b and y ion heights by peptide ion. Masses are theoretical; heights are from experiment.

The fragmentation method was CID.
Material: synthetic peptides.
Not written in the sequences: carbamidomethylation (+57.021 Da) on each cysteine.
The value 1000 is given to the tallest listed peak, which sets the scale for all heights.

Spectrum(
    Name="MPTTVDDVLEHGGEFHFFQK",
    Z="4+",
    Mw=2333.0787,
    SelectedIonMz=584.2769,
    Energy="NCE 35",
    ms2={
    229.101: (98, "b2+"),
    275.171: (6, "y2+"),
    285.150: (24, "y6+++"),
    285.158: (24, "y4++"),
    330.148: (79, "b3+"),
    347.171: (5, "y8+++"),
    353.687: (76, "y5++"),
    411.865: (139, "y10+++"),
    422.240: (88, "y3+"),
    427.221: (495, "y6++"),
    431.196: (43, "b4+"),
    454.879: (48, "y11+++"),
    491.743: (12, "y7++"),
    492.574: (207, "y12+++"),
    520.253: (36, "y8++"),
    525.597: (1000, "y13+++"),
    530.264: (74, "b5+"),
    548.764: (236, "y9++"),
    563.939: (313, "y14+++"),
    569.308: (285, "y4+"),
    602.281: (354, "y15+++"),
    617.294: (462, "y10++"),
    619.790: (62, "b11++"),
    635.304: (583, "y16+++"),
    638.289: (40, "b17+++"),
    645.291: (66, "b6+"),
    648.300: (12, "b12++"),
    668.987: (638, "y17+++"),
    681.815: (351, "y11++"),
    687.312: (42, "b18+++"),
    706.367: (287, "y5+"),
    738.357: (301, "y12++"),
    741.332: (329, "b14++"),
    760.318: (268, "b7+"),
    787.891: (78, "y13++"),
    845.405: (161, "y14++"),
    853.436: (19, "y6+"),
    859.387: (100, "b8+"),
    883.396: (12, "b16++"),
    902.918: (482, "y15++"),
    952.452: (354, "y16++"),
    972.471: (28, "b9+"),
    1002.976: (261, "y17++"),
    1039.500: (6, "y8+"),
    1096.521: (23, "y9+"),
    1101.513: (20, "b10+"),
    1233.580: (13, "y10+")
}
)

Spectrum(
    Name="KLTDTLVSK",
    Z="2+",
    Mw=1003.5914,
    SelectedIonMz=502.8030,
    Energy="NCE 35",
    ms2={
    147.113: (17, "y1+"),
    223.652: (1, "y4++"),
    229.634: (1, "b4++"),
    234.145: (187, "y2+"),
    242.186: (97, "b2+"),
    274.176: (1, "y5++"),
    280.158: (2, "b5++"),
    333.213: (71, "y3+"),
    336.700: (1, "b6++"),
    343.234: (22, "b3+"),
    382.213: (3, "y7++"),
    386.234: (5, "b7++"),
    429.750: (30, "b8++"),
    438.755: (7, "y8++"),
    446.297: (31, "y4+"),
    458.261: (212, "b4+"),
    547.345: (416, "y5+"),
    559.309: (13, "b5+"),
    662.372: (130, "y6+"),
    672.393: (61, "b6+"),
    763.420: (1000, "y7+"),
    771.461: (212, "b7+"),
    858.493: (170, "b8+"),
    876.504: (871, "y8+")
}
)

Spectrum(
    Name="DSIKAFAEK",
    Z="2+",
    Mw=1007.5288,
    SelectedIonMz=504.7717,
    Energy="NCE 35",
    ms2={
    147.113: (64, "y1+"),
    203.066: (37, "b2+"),
    258.145: (103, "b5++"),
    276.155: (79, "y2+"),
    283.153: (3, "y5++"),
    316.150: (33, "b3+"),
    331.679: (24, "b6++"),
    347.193: (212, "y3+"),
    347.200: (212, "y6++"),
    367.198: (11, "b7++"),
    403.742: (288, "y7++"),
    431.719: (28, "b8++"),
    444.245: (31, "b4+"),
    447.258: (1000, "y8++"),
    494.261: (205, "y4+"),
    515.282: (65, "b5+"),
    565.298: (705, "y5+"),
    662.351: (112, "b6+"),
    693.393: (608, "y6+"),
    733.388: (122, "b7+"),
    806.477: (110, "y7+"),
    862.430: (265, "b8+"),
    893.509: (1, "y8+")
}
)

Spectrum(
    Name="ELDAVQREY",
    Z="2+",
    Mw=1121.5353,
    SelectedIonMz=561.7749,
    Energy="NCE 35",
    ms2={
    182.081: (125, "y1+"),
    243.134: (45, "b2+"),
    298.145: (1, "y4++"),
    311.124: (34, "y2+"),
    347.680: (10, "y5++"),
    358.161: (27, "b3+"),
    383.198: (99, "y6++"),
    406.717: (11, "b7++"),
    429.198: (52, "b4+"),
    440.712: (64, "y7++"),
    467.225: (454, "y3+"),
    471.238: (166, "b8++"),
    497.254: (6, "y8++"),
    528.266: (183, "b5+"),
    595.283: (1000, "y4+"),
    656.325: (61, "b6+"),
    694.352: (338, "y5+"),
    765.389: (111, "y6+"),
    812.426: (81, "b7+"),
    880.416: (213, "y7+"),
    941.469: (157, "b8+"),
    993.500: (2, "y8+")
}
)

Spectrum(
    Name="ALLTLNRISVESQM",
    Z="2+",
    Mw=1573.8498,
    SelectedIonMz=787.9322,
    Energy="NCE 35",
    ms2={
    278.117: (46, "y2+"),
    298.213: (22, "b3+"),
    365.149: (156, "y3+"),
    399.260: (31, "b4+"),
    448.290: (11, "b8++"),
    475.242: (5, "y8++"),
    494.192: (278, "y4+"),
    512.344: (25, "b5+"),
    532.264: (147, "y9++"),
    541.340: (22, "b10++"),
    588.806: (13, "y10++"),
    593.260: (180, "y5+"),
    605.861: (179, "b11++"),
    626.387: (55, "b6+"),
    639.330: (78, "y11++"),
    649.377: (93, "b12++"),
    680.292: (305, "y6+"),
    695.872: (104, "y12++"),
    713.407: (226, "b13++"),
    752.414: (35, "y13++"),
    782.488: (26, "b7+"),
    793.376: (3, "y7+"),
    895.572: (590, "b8+"),
    949.477: (46, "y8+"),
    982.604: (310, "b9+"),
    1063.520: (114, "y9+"),
    1081.673: (1000, "b10+"),
    1176.604: (31, "y10+"),
    1210.715: (566, "b11+"),
    1277.652: (40, "y11+"),
    1297.747: (120, "b12+"),
    1390.736: (5, "y12+"),
    1425.806: (5, "b13+")
}
)

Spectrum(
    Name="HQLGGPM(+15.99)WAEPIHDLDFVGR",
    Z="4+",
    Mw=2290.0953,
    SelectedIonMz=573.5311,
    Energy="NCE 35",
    ms2={
    166.108: (5, "y3++"),
    175.119: (15, "y1+"),
    232.140: (12, "y2+"),
    247.130: (49, "b5++"),
    266.125: (14, "b2+"),
    295.656: (166, "b6++"),
    297.156: (20, "y5++"),
    320.163: (19, "y8+++"),
    331.209: (25, "y3+"),
    357.858: (33, "y9+++"),
    369.174: (225, "b7++"),
    379.209: (30, "b3+"),
    390.208: (15, "y10+++"),
    411.211: (21, "y7++"),
    433.223: (30, "y11+++"),
    436.230: (43, "b4+"),
    456.902: (34, "y12+++"),
    462.213: (233, "b8++"),
    478.277: (62, "y4+"),
    479.741: (47, "y8++"),
    493.252: (247, "b5+"),
    497.732: (213, "b9++"),
    518.928: (220, "y13+++"),
    529.245: (114, "b14+++"),
    536.283: (65, "y9++"),
    562.253: (145, "b10++"),
    566.940: (15, "b15+++"),
    567.940: (3, "y14+++"),
    584.809: (160, "y10++"),
    590.305: (26, "b6+"),
    593.304: (47, "y5+"),
    600.291: (165, "y15+++"),
    605.282: (28, "b16+++"),
    610.779: (20, "b11++"),
    619.298: (91, "y16+++"),
    638.305: (40, "y17+++"),
    649.330: (422, "y11++"),
    654.305: (53, "b17+++"),
    667.322: (36, "b12++"),
    676.000: (46, "y18+++"),
    684.849: (538, "y12++"),
    687.328: (49, "b18+++"),
    706.335: (55, "b19+++"),
    706.388: (55, "y6+"),
    718.686: (52, "y19+++"),
    735.851: (56, "b13++"),
    737.340: (196, "b7+"),
    777.889: (1000, "y13++"),
    793.364: (33, "b14++"),
    821.415: (37, "y7+"),
    849.906: (10, "b15++"),
    851.406: (54, "y14++"),
    907.420: (44, "b16++"),
    923.419: (26, "b8+"),
    928.443: (4, "y16++"),
    958.474: (16, "y8+"),
    980.954: (9, "b17++"),
    994.456: (10, "b9+"),
    1013.496: (2, "y18++"),
    1030.488: (1, "b18++"),
    1071.558: (2, "y9+"),
    1077.526: (7, "y19++"),
    1123.499: (2, "b10+"),
    1168.611: (3, "y10+"),
    1368.691: (1, "y12+")
}
)

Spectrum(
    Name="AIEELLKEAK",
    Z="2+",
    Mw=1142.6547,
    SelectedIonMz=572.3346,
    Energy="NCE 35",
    ms2={
    185.128: (119, "b2+"),
    218.150: (421, "y2+"),
    294.689: (4, "y5++"),
    314.171: (74, "b3+"),
    347.193: (151, "y3+"),
    351.231: (9, "y6++"),
    399.242: (5, "b7++"),
    415.753: (52, "y7++"),
    443.214: (170, "b4+"),
    463.763: (9, "b8++"),
    475.287: (287, "y4+"),
    480.274: (663, "y8++"),
    536.816: (173, "y9++"),
    556.298: (232, "b5+"),
    588.372: (336, "y5+"),
    669.382: (232, "b6+"),
    701.456: (302, "y6+"),
    797.477: (73, "b7+"),
    830.498: (435, "y7+"),
    926.519: (1000, "b8+"),
    959.541: (874, "y8+"),
    997.556: (285, "b9+"),
    1072.625: (3, "y9+")
}
)